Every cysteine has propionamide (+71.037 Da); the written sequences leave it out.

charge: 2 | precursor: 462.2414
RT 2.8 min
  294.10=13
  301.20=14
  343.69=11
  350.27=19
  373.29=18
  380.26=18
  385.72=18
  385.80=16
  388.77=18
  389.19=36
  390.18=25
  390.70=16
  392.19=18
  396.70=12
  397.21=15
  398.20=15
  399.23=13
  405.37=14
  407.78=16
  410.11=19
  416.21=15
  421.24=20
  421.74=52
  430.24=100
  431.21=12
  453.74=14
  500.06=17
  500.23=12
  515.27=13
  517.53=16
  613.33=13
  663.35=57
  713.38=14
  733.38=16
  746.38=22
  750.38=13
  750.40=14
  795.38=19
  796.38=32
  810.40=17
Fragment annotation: y5 = 663.35; y6 +M[Oxidation] = 810.40; b3 +LM[Oxidation]E = 390.18; b6++ +HIH = 389.19; y6-H2O++ = 396.70; precursor-CH4SO++ = 430.24
Candidates:
- LM[Oxidation]EHIHK 95%
Modifications: oxidation on M2 | Elemental formula: C40H66N12O11S | Calculated monoisotopic mass: 922.4695 Da | Intensity explained: 30% | Bond coverage: 4 of 6 | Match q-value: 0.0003 | From protein: Large ribosomal subunit protein eL19 (RPL19, P84098) | Species: Homo sapiens | Cleavage: one end was not made by the enzyme | Residues whose order the peaks leave open: H4-H6

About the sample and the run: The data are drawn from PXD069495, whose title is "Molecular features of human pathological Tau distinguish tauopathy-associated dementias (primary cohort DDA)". Sample from Homo sapiens. Pathological Tau was isolated from post-mortem brains of people with different tauopathies (Alzheimer disease, familial AD, chronic traumatic encephalopathy, corticobasal degeneration, Pick's disease, progressive supranuclear palsy, dementia with Lewy bodies) and healthy controls to map disease-specific post-translational modifications. This subset holds data-dependent acquisition runs of sarkosyl-insoluble Tau fractions from Alzheimer disease and chronic traumatic encephalopathy cases. Recorded for this sample: material: cerebral cortex; clinical group: chronic traumatic encephalopathy; extract: sarkosyl-insoluble fraction. Proteolysis was carried out with trypsin. The instrument used was timsTOF Pro.